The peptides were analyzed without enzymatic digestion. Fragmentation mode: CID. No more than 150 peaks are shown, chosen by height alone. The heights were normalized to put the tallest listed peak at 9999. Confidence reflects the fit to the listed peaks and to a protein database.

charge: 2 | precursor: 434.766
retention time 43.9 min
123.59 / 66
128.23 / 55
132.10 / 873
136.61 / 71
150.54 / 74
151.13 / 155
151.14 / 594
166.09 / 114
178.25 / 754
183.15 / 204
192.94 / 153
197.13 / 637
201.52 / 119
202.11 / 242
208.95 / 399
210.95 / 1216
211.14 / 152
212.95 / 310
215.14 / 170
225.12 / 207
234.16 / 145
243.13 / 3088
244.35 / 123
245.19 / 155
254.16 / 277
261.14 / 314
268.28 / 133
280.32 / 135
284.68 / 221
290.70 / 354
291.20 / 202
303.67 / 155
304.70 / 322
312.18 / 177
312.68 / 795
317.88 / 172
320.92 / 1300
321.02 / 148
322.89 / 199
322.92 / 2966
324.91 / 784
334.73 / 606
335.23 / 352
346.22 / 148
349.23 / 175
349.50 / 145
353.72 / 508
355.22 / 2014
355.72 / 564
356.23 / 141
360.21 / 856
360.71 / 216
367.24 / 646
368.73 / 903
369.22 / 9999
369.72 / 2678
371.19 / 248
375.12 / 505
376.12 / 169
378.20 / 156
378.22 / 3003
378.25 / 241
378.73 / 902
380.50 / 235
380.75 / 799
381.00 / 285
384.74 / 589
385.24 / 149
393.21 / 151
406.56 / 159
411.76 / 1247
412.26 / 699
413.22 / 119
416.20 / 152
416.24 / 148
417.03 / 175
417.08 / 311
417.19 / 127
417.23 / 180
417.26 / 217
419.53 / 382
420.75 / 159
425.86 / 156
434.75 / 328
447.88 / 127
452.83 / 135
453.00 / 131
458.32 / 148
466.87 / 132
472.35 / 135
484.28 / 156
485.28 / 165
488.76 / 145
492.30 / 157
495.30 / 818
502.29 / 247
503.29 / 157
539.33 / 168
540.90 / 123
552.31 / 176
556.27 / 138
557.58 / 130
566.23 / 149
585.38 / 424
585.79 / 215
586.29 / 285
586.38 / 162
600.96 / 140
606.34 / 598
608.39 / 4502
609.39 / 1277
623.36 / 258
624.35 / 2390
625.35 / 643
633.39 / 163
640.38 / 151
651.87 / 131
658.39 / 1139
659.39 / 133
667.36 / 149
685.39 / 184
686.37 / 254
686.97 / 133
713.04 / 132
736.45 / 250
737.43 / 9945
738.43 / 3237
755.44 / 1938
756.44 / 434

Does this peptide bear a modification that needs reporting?
Negative.

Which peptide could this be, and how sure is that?
LPRAGLEL
Confidence: fairly confident
Alternatives: LPRLQEL - doubtful

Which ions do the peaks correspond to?
b7 2+ = 369.22, b7 = 737.43, b6 = 608.39, b7 M+1 = 738.43, y2-H2O = 243.13, y7 2+ = 378.22, b7 2+ M+1 = 369.72, internal-PRAGLE = 624.35, y7 = 755.44, b6 M+1 = 609.39, y6 = 658.39, y7 2+ M+1 = 378.73, y1 = 132.10, b7-H2O 2+ = 360.21, b5 = 495.30, b3 = 367.24, internal-PRAGLE M+1 = 625.35, y7 M+1 = 756.44, b6 2+ = 304.70, y2 = 261.14, internal-PR = 254.16, internal-AGLE = 371.19, y5 = 502.29, b7-H2O 2+ M+1 = 360.71, a2 = 183.15, b3-H2O = 349.23, y5 M+1 = 503.29, y5-H2O = 484.28, b2 = 211.14, y6-H2O = 640.38, y6 M+1 = 659.39